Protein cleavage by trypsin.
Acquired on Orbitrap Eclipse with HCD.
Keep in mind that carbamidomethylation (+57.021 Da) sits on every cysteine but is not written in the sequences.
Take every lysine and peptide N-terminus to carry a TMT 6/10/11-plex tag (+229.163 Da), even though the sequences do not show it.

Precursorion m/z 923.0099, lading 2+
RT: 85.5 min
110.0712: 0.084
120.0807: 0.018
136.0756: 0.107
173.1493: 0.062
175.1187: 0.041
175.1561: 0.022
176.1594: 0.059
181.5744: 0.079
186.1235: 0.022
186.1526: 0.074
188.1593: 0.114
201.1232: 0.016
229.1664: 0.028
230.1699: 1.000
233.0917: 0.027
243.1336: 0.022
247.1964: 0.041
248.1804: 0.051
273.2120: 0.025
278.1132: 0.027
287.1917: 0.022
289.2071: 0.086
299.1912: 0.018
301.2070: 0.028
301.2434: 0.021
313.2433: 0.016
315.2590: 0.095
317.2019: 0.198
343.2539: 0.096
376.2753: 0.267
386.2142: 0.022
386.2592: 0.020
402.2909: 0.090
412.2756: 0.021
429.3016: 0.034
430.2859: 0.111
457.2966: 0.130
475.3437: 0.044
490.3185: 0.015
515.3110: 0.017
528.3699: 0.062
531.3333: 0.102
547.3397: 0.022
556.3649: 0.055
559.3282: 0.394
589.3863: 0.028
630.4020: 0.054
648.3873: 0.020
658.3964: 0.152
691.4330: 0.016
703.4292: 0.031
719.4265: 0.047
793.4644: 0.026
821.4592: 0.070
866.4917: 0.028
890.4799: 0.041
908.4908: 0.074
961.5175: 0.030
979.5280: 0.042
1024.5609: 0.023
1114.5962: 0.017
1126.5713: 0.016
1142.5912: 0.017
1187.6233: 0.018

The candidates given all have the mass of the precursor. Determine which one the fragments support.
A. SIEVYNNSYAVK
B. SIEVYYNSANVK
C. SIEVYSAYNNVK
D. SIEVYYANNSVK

SIEVYSAYNNVK, choice C.

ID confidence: very high, 99%
Assignments:
- Y immonium, 136.0756
- cleaved tag, 230.1699
- int IE, 243.1336
- int YN, 278.1132
- a1, 289.2071
- b1, 317.2019
- y1, 376.2753
- a2, 402.2909
- b2-H2O, 412.2756
- b2, 430.2859
- y2, 475.3437
- a3, 531.3333
- b3, 559.3282
- y3, 589.3863
- a4, 630.4020
- b4, 658.3964
- y4, 703.4292
- a5, 793.4644
- b5, 821.4592
- y5, 866.4917
- b6-H2O, 890.4799
- b6, 908.4908
- b7-H2O, 961.5175
- b7, 979.5280
- y7, 1024.5609
- a8, 1114.5962
- b8, 1142.5912
- y8, 1187.6233